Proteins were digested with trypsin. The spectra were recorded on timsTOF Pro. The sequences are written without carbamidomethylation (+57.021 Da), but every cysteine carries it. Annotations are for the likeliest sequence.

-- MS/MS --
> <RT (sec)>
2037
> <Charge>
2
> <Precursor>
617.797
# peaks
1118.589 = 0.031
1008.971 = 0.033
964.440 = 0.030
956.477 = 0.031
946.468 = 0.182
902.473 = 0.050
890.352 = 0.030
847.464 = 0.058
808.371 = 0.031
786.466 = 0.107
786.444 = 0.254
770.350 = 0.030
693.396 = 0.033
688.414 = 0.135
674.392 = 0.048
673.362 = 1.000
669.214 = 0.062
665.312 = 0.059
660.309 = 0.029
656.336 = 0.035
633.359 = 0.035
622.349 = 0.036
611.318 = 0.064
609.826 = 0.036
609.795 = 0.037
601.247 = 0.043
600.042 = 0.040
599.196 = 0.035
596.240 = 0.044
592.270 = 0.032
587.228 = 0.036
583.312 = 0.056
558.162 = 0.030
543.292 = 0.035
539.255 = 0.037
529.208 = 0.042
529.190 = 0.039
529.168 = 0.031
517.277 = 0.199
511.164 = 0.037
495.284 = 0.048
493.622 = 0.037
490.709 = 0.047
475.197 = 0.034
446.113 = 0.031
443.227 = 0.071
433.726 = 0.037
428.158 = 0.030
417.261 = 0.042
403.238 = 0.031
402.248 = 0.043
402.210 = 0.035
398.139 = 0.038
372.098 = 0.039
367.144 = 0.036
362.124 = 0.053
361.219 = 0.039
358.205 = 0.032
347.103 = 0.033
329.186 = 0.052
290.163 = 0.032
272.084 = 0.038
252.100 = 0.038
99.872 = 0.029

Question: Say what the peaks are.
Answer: {"y3 +LNR": 402.248, "y4 +D": 517.277, "y6 +GV": 673.362, "y7 +I": 786.444, "y8 +C": 946.468, "y6-NH3": 656.336, "b3-NH3": 272.084, "b6-H2O": 601.247, "internal SNCI": 475.197}

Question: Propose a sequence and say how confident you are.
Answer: SSNCIGVDLNR (firm, 99%)

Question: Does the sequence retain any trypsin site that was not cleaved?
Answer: Count: 0.